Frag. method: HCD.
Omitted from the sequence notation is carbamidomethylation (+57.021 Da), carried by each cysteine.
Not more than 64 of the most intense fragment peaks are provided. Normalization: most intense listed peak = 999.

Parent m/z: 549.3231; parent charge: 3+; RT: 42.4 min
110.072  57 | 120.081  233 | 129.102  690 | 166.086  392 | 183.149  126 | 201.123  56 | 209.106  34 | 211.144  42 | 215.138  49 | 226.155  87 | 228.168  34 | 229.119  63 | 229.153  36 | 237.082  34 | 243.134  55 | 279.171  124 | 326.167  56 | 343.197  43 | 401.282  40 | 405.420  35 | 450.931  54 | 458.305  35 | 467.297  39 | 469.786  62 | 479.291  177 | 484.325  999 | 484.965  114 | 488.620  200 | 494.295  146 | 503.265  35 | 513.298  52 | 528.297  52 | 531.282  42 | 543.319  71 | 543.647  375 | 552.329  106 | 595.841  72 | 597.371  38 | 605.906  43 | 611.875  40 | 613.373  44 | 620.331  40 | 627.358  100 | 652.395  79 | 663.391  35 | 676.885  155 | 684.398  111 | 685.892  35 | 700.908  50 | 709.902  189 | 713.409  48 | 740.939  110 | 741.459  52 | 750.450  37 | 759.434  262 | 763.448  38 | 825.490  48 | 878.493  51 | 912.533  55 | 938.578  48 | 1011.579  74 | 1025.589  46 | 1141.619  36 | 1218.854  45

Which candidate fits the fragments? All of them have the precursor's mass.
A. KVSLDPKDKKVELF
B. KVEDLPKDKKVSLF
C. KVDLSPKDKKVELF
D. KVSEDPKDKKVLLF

It is C, KVDLSPKDKKVELF. b and y ion matches: 11 for A, 7 for B, 14 for C and 7 for D.

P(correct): 99%
Peaks accounted for: Imm-F 120.081 | y1+ 166.086 | b2-NH3+ 211.144 | b2+ 228.168 | y2+ 279.171 | b3-NH3+ 326.167 | b3+ 343.197 | b5+ 543.319 | parent-NH3+++ 543.647 | y9++ 552.329 | y10++ 595.841 | int PKDKK 597.371 | y11++ 652.395 | b12++ 684.398 | y12++ 709.902 | b13++ 740.939 | b7-H2O+ 750.450 | y13++ 759.434 | y7+ 878.493 | b9+ 1011.579